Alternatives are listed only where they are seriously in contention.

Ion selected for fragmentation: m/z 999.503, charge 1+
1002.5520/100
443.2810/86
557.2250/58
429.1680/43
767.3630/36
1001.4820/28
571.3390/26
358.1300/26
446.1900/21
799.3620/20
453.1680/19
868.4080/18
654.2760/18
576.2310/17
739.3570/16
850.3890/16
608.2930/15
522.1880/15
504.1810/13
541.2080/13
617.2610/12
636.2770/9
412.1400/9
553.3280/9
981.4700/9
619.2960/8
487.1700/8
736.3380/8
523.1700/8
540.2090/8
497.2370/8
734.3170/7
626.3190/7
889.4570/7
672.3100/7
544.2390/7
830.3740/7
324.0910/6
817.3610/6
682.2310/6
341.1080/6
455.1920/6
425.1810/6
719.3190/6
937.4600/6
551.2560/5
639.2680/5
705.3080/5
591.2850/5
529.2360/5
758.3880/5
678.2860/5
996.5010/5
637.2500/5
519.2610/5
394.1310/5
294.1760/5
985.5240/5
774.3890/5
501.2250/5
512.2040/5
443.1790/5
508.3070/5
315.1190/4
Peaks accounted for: y4 = 443.2810, y5 = 571.3390, b3 = 358.1300, b4 = 429.1680, b5 = 557.2250, b6 = 654.2760, b7 = 767.3630, b8 = 868.4080, y5-H2O = 553.3280, b4-NH3 = 412.1400, b6-NH3 = 637.2500, b8-H2O = 850.3890, a5 = 529.2360, a7 = 739.3570, int. QDAQ = 443.1790
Interpretation: NQDAQPITL
Conf.: almost certain
Chemical formula: C42H70N12O16; Calculated mass: 998.5033 Da; Explained intensity: 43%; Backbone bonds with an ion: 6 of 8

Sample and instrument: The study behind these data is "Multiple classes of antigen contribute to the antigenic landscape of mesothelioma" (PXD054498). The biological material was derived from Homo sapiens. The sample: material: pleural effusion cells; clinical group: epithelioid malignant pleural mesothelioma; extract: HLA class I peptides (W6/32 immunoprecipitation). Peptides analyzed as is, no protease digest. Spectra were acquired on Bruker Daltonics timsTOF series.